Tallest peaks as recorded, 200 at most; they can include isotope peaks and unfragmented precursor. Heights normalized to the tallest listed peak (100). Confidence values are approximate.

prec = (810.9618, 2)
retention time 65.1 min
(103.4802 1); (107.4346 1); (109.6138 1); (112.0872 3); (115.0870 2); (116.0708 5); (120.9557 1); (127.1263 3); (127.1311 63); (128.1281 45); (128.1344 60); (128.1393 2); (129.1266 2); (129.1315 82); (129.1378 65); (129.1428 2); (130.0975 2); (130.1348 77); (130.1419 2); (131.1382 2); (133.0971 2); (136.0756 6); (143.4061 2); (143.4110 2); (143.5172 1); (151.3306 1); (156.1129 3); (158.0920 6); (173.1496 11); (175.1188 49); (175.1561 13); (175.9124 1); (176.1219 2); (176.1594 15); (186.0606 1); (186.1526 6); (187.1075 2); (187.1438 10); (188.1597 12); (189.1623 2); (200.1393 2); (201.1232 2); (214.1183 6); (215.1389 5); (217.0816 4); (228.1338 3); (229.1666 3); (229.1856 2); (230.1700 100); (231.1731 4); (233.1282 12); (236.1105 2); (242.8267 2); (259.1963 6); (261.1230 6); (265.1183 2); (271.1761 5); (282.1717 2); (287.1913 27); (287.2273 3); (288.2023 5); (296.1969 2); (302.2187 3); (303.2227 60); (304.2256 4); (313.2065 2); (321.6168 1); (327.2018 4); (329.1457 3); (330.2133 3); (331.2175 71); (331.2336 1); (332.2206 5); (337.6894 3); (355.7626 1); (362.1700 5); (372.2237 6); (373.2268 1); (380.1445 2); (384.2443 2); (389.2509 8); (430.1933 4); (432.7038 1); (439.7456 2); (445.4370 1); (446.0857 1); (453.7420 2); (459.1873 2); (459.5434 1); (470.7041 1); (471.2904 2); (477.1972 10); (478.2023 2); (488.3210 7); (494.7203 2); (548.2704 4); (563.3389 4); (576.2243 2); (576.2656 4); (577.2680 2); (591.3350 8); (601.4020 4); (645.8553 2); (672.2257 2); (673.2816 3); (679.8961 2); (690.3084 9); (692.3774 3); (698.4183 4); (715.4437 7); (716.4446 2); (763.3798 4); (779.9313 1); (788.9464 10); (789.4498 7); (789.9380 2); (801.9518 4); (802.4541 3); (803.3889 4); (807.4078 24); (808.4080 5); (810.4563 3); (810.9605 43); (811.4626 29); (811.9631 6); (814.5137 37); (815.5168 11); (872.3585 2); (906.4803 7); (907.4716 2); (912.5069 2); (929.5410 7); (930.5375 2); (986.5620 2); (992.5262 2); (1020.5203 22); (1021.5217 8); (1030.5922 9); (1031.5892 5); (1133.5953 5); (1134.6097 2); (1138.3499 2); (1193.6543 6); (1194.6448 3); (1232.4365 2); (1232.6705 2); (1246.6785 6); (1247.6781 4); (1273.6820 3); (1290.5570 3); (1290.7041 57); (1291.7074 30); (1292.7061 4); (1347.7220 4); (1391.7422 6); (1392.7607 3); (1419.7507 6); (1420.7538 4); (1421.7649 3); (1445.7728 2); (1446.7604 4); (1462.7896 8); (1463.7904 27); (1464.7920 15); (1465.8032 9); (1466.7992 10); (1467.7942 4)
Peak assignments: 175.1188 -> y(1) +R; 288.2023 -> y(2) +I; 389.2509 -> y(3) +T; 488.3210 -> y(4) +V; 601.4020 -> y(5) +I; 715.4437 -> y(6) +N; 814.5137 -> y(7) +V; 929.5410 -> y(8) +D; 1030.5922 -> y(9) +T; 1193.6543 -> y(10) +Y; 1290.7041 -> y(11) +P; 645.8553 -> y(11)^2; 331.2175 -> b(1) +(+229.16)-T; 591.3350 -> b(3) +PY; 692.3774 -> b(4) +T; 807.4078 -> b(5) +D; 906.4803 -> b(6) +V; 1020.5203 -> b(7) +N; 1133.5953 -> b(8) +I; 1232.6705 -> b(9) +V; 158.0920 -> y(1)-NH3; 271.1761 -> y(2)-NH3; 372.2237 -> y(3)-NH3; 471.2904 -> y(4)-NH3; 698.4183 -> y(6)-NH3; 912.5069 -> y(8)-NH3; 1273.6820 -> y(11)-NH3; 303.2227 -> a(1); 563.3389 -> a(3); 992.5262 -> a(7); 801.9518 -> precursor-H2O^2; 810.9605 -> precursor^2; 187.1438 -> int TI-CO; 200.1393 -> int NI-CO; 201.1232 -> int VT; 214.1183 -> int VN; 215.1389 -> int TI; 217.0816 -> int TD; 228.1338 -> int NI; 233.1282 -> int PY-CO; 261.1230 -> int PY; 265.1183 -> int YT; 327.2018 -> int VNI; 329.1457 -> int DVN; 362.1700 -> int PYT; 380.1445 -> int YTD; 430.1933 -> int TDVN; 477.1972 -> int PYTD; 576.2656 -> int PYTDV; 690.3084 -> int PYTDVN; 112.0872 -> immonium R-NH3; 136.0756 -> immonium Y; 230.1700 -> cleaved tag; 127.1263 -> tag reporter; 127.1311 -> tag reporter; 128.1281 -> tag reporter; 128.1344 -> tag reporter; 128.1393 -> tag reporter; 129.1266 -> tag reporter; 129.1315 -> tag reporter; 129.1378 -> tag reporter; 129.1428 -> tag reporter; 130.1348 -> tag reporter; 130.1419 -> tag reporter; 131.1382 -> tag reporter; 176.1219 -> y(1) isotope; 231.1731 -> cleaved tag isotope; 304.2256 -> a(1) isotope; 332.2206 -> b(1) isotope; 373.2268 -> y(3)-NH3 isotope; 478.2023 -> int PYTD isotope; 577.2680 -> int PYTDV isotope; 716.4446 -> y(6) isotope; 802.4541 -> precursor-H2O^2 isotope; 808.4080 -> b(5) isotope; 811.4626 -> precursor^2 isotope; 811.9631 -> precursor^2 2nd isotope; 815.5168 -> y(7) isotope; 930.5375 -> y(8) isotope; 1021.5217 -> b(7) isotope; 1031.5892 -> y(9) isotope; 1291.7074 -> y(11) isotope; 1292.7061 -> y(11) 2nd isotope
Potential peptides:
1. (+229.16)-TPYTDVNIVTIR (secure)
Mods: a TMT 6/10/11-plex tag on the N-terminus
Elemental formula: C70[13C]4H122N17[15N]O22
Mass error: +0.3 ppm
Bonds covered: 11 of 11
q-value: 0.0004
Organism: Oryctolagus cuniculus
Stretches of unproven order: none

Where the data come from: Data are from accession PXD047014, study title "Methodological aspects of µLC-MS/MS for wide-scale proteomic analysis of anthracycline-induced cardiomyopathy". The sample analysed here came from Oryctolagus cuniculus. The study tests whether microflow LC-MS/MS can replace nanoflow LC-MS/MS for deep TMT-based proteomics, applied to rabbit left ventricular myocardium from severe daunorubicin-induced cardiomyopathy. Three daunorubicin-treated and three saline control rabbits were TMT-labelled, pooled, and analysed after 1D or 2D (high-pH fractionation) separation. Sample conditions: strain: New Zealand White; material: left ventricular myocardium; tmt channels: daunorubicin-treated and saline control, 3 animals each. Enzyme: trypsin. Instrument and fragmentation method: Q Exactive, HCD.